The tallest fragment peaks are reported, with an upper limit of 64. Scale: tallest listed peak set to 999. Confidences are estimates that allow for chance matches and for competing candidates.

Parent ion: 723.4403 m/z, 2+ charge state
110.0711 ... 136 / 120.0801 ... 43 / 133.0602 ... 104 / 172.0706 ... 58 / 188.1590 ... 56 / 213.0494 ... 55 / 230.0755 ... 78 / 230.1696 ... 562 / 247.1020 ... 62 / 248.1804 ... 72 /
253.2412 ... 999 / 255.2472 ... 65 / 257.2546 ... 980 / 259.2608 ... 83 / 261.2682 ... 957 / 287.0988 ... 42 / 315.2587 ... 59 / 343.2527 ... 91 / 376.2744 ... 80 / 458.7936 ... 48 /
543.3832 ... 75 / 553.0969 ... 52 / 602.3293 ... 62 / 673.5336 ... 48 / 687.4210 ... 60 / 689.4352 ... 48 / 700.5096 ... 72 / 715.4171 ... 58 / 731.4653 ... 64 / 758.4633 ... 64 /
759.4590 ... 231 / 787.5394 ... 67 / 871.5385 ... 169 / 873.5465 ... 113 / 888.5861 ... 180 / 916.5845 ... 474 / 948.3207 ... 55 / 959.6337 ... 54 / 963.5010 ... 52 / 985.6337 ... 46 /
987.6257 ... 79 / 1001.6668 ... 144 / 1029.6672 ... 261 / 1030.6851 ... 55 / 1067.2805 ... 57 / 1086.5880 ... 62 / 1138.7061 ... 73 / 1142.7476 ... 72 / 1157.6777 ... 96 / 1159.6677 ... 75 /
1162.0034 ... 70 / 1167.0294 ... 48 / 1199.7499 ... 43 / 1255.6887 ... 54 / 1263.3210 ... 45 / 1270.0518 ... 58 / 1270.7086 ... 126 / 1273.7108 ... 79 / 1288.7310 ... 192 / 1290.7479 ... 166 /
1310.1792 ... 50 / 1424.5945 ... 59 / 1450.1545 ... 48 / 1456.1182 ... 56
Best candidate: [TMT6plex]-LK[TMT6plex]SELLGNN (0.99)
Elemental formula: C58[13C]8H114N14[15N]2O19 | Share of listed intensity explained: 27% | Bond coverage: 8 of 8 | Source protein: Cilia- and flagella-associated protein 36 (MGAL_10B016340, A0A8B6C0Q6) | Order taken from the database: none
Assigned peaks:
133.0602	y1
247.1020	y2
343.2527	b1
700.5096	b2
787.5394	b3
916.5845	b4
458.7936	b4^2+
1029.6672	b5
1142.7476	b6
230.0755	y2-NH3
287.0988	y3-NH3
1086.5880	y8-NH3
315.2587	a1
888.5861	a4
1001.6668	a5
230.1696	cleaved tag

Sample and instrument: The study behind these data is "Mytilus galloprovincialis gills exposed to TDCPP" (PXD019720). Sample species: Mytilus galloprovincialis. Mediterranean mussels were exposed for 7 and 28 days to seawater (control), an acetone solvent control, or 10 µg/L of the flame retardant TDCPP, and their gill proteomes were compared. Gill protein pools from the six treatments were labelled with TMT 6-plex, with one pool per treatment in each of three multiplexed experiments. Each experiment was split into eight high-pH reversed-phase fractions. Sample details: run type: fraction series; material: gills; mixed conditions: control, solvent control (acetone) and TDCPP 10 µg/L at 7 and 28 days; extract: high pH reversed-phase peptide fraction; fraction: fraction 6. The protein sample was treated with trypsin for digestion. The instrument used was LTQ Orbitrap Elite.